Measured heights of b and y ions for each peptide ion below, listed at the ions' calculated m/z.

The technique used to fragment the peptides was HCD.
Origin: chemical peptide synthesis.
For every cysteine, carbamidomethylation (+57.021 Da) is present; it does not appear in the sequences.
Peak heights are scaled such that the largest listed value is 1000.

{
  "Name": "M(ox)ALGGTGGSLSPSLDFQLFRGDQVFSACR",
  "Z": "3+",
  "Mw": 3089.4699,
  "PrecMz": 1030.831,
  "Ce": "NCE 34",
  "ms2": [[175.119, 721, "y1"], [219.080, 1000, "b2"], [332.164, 813, "b3"], [865.925, 951, "y14 2+"], [867.414, 591, "y7"], [923.439, 126, "y15 2+"], [1039.463, 164, "y9"], [1072.023, 875, "y18 2+"], [1115.539, 821, "y19 2+"], [1172.081, 304, "y20 2+"], [1215.597, 228, "y21 2+"], [1244.108, 179, "y22 2+"], [1272.619, 676, "y23 2+"], [1323.142, 270, "y24 2+"], [1380.164, 612, "y26 2+"]]
}

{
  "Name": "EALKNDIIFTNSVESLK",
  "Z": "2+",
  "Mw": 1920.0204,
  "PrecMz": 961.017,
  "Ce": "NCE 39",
  "ms2": [[147.113, 658, "y1"], [201.087, 1000, "b2"], [260.197, 296, "y2"], [314.171, 138, "b3"], [347.229, 546, "y3"], [476.271, 589, "y4"], [575.340, 205, "y5"], [662.372, 302, "y6"], [671.336, 143, "b6"], [776.415, 246, "y7"], [784.420, 238, "b7"], [877.463, 313, "y8"], [896.496, 78, "y16 2+"], [897.504, 116, "b8"], [1024.531, 493, "y9"], [1137.615, 298, "y10"], [1250.699, 117, "y11"], [1479.769, 145, "y13"]]
}

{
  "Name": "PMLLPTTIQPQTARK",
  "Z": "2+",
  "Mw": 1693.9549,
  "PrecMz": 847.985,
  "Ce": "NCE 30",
  "ms2": [[147.113, 58, "y1"], [229.101, 274, "b2"], [342.185, 624, "b3"], [455.269, 154, "b4"], [620.854, 168, "y11 2+"], [677.396, 120, "y12 2+"], [700.410, 137, "y6"], [828.469, 92, "y7"], [941.553, 38, "y8"], [1042.600, 29, "y9"], [1143.648, 31, "y10"], [1240.701, 1000, "y11"], [1353.785, 80, "y12"]]
}

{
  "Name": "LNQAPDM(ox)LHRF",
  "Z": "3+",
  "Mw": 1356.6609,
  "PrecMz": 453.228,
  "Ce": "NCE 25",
  "ms2": [[166.086, 46, "y1"], [228.134, 225, "b2"], [230.127, 8, "y3 2+"], [322.187, 88, "y2"], [356.193, 68, "b3"], [360.187, 44, "y5 2+"], [417.700, 46, "y6 2+"], [427.230, 25, "b4"], [459.246, 101, "y3"], [466.226, 1000, "y7 2+"], [501.745, 574, "y8 2+"], [565.774, 157, "y9 2+"], [572.330, 48, "y4"], [622.796, 264, "y10 2+"], [719.366, 32, "y5"], [834.393, 39, "y6"], [931.445, 219, "y7"], [1002.483, 47, "y8"]]
}